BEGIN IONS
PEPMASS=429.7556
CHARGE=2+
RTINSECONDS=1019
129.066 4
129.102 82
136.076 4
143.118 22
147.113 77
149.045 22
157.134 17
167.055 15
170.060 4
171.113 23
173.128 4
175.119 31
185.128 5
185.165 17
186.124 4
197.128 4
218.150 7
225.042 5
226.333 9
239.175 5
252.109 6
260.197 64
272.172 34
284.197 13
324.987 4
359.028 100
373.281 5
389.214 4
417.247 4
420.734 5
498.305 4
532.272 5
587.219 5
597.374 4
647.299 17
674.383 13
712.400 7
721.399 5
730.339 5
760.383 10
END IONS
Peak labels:
* 129.102 = y1-H2O
* 147.113 = y1
* 712.400 = b7
Peptide matches:
1. KEATPGKK - 40%
Precursor neutral mass: 857.497 Da

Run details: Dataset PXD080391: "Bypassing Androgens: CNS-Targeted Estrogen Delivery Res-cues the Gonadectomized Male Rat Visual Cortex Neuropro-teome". The biological source of the sample is Rattus norvegicus. The sample: strain: Brown Norway; material: visual cortex; treatment: orchiectomy. Peptides were produced with trypsin as the protease. MS used: Orbitrap Exploris 480.